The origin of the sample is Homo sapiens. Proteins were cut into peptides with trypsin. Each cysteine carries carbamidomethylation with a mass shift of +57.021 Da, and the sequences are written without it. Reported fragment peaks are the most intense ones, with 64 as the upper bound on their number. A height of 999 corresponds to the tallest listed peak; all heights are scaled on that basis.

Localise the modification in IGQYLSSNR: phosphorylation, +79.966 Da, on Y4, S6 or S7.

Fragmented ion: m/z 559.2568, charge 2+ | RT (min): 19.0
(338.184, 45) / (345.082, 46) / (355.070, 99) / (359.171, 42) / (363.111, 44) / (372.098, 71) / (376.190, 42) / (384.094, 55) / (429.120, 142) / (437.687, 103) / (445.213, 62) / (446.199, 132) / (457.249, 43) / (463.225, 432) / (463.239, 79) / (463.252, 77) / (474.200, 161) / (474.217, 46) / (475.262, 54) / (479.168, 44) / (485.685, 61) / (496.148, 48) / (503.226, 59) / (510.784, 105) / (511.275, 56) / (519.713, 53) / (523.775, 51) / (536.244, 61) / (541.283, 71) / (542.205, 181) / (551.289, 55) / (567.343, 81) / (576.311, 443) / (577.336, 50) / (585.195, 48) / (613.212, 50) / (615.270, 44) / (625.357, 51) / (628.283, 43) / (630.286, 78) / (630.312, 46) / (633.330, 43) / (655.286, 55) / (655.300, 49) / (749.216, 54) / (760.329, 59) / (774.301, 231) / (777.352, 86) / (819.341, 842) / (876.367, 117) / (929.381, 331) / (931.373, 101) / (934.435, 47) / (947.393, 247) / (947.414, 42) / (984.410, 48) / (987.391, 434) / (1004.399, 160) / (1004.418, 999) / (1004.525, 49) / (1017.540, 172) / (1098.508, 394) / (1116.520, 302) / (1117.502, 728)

Site assignment: Y4 (IGQY[Phospho]LSSNR). When tested against y4 at 463.225, b4 at 542.205 and y5 at 576.311, the placement at Y4 holds and the placement at S6 does not. The ions y4 at 463.225, b4 at 542.205 and y5 at 576.311 fit Y4 and not S7.

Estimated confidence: confident, 99%
Ion assignments: 359.171 y3-NH3; 372.098 int. QY[Phospho]; 376.190 y3; 445.213 y4-H2O; 446.199 y4-NH3; 463.225 y4; 474.200 y7++; 542.205 b4; 576.311 y5; 655.286 b5; 819.341 y6; 929.381 y7-H2O; 947.393 y7; 987.391 y8-NH3; 1004.418 y8; 1117.502 prec